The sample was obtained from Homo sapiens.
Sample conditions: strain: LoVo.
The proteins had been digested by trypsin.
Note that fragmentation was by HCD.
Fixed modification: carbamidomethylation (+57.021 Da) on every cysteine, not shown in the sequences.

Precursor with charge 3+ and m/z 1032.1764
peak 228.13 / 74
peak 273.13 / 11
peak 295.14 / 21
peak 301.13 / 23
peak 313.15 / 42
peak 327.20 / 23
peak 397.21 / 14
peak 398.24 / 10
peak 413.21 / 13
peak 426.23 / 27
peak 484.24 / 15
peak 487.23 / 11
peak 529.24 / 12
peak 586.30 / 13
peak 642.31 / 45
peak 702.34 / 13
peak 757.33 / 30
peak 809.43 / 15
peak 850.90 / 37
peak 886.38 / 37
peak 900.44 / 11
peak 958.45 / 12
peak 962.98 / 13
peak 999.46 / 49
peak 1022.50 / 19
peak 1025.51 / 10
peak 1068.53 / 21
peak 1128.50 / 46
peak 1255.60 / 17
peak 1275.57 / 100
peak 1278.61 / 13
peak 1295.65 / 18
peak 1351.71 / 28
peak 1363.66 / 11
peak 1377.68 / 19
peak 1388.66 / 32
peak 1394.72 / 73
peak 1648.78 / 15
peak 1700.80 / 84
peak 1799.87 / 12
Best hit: LNVCVSK[Carbamyl]QHSVVPSQIFELEDGTSSYK (high)
Modifications: carbamylation on K7 | Calculated monoisotopic mass: 3093.5077 Da | Bonds covered: 15 of 26 | Source protein: Heterogeneous nuclear ribonucleoprotein L-like (HNRNPLL, Q8WVV9) | Organism: Homo sapiens | Observed mass: 3093.507 Da | Order not fixed by the main ion series: L1-N2, S6-V11, P13-Q15, G22-T23, S25-K27
Explained peaks: 228.13: b2 | 295.14: PSQ-H2O internal | 313.15: PSQ internal | 327.20: b3 | 397.21: y3 | 426.23: PSQI internal | 484.24: y4 | 487.23: b4 | 586.30: b5 | 642.31: y6 | 702.34: PSQIFE internal | 757.33: y7 | 850.90: y15++ | 886.38: y8 | 900.44: y16++ | 999.46: y9 | 1128.50: y10 | 1275.57: y11 | 1295.65: b11 | 1377.68: b12-NH3 | 1388.66: y12 | 1394.72: b12 | 1700.80: y15 | 1799.87: y16